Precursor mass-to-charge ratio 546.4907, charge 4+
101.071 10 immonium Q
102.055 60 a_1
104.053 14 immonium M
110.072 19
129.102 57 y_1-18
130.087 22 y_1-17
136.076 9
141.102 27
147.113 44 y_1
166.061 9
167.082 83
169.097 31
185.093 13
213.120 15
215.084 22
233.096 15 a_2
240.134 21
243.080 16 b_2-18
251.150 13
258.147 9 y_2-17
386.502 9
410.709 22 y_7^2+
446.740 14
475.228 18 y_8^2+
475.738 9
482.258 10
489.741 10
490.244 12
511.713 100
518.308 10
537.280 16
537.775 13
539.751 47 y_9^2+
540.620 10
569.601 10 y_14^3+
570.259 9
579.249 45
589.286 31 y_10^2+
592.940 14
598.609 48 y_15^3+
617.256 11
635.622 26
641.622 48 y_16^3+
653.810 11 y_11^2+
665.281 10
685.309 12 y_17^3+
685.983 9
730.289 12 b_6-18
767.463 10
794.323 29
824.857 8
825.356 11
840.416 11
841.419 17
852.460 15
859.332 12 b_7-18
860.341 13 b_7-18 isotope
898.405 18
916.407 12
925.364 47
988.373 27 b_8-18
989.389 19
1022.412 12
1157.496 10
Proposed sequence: EMESRDEEVEEARQSCQK - 99%
Precursor mass error: +3.2 ppm; Protein match: Unconventional myosin-XVIIIa (Myo18a, Q9JMH9); Location: 1585-1602; Organism: Mus musculus; Stretches of unproven order: R5-E7, A12-Q17
Another precursor seems to contribute: APMEEMEEK [z=2] - b_2 169.097, y_5 665.281, y_6 794.323, y_7 925.364, y_8 1022.412

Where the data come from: This sample is of Mus musculus origin. Recorded for this sample: strain: C57BL/10J; extract: SDS lysate, MED FASP LysC and trypsin digest. enzyme=trypsin. Tandem mass spectra were obtained on Q Exactive HF by means of HCD fragmentation.